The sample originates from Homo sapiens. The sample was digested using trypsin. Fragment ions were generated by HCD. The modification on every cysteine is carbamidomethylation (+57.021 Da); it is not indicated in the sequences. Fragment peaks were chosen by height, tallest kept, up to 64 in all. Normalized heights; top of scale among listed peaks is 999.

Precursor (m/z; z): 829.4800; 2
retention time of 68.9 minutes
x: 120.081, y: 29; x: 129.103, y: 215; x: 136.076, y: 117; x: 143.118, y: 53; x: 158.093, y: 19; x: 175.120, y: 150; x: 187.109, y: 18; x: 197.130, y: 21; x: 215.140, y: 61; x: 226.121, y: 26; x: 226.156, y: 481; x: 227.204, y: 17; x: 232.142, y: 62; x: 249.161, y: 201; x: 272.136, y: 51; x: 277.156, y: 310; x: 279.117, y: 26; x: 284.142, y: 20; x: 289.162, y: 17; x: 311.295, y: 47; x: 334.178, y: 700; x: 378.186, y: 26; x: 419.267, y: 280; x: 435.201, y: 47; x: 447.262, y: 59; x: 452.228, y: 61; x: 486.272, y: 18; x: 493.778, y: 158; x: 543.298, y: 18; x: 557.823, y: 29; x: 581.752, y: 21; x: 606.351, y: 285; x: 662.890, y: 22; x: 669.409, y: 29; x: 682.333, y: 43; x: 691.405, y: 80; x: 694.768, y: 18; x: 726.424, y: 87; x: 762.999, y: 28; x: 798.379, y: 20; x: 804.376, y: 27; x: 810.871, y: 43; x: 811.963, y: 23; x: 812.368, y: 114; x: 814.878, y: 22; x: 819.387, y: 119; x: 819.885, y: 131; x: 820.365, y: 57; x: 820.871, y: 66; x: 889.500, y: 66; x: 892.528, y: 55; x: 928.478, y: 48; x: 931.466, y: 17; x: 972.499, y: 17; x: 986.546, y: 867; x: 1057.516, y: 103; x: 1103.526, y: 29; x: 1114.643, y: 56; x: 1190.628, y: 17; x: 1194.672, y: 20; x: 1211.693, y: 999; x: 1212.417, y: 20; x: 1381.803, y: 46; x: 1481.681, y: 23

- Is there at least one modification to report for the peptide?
  None to report.

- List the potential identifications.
  YLGIPKPYGPIINGR [firm, 99%]

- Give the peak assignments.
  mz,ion
136.076,immonium Y
158.093,y1-NH3
175.120,y1
226.156,int. PK
232.142,y2
249.161,a2
277.156,b2
334.178,b3
419.267,a4
447.262,b4
486.272,b9-H2O^2
493.778,y9^2
543.298,int. PKPYG
557.823,y10^2
606.351,y11^2
662.890,y12^2
669.409,y6
691.405,y13^2
726.424,y7
889.500,y8
986.546,y9
1114.643,y10
1194.672,y11-NH3
1211.693,y11
1381.803,y13

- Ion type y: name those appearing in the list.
  y1, y2, y6, y7, y8, y9, y10, y11, y12 and y13.

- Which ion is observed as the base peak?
  The peak at m/z 1211.693 comes from y11, that is, the last 11 residues (PKPYGPIINGR), charge 1+.

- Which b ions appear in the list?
  b2, b3 and b4.

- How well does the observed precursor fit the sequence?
  The mass error is +6.2 ppm, as the calculated m/z is 829.4749.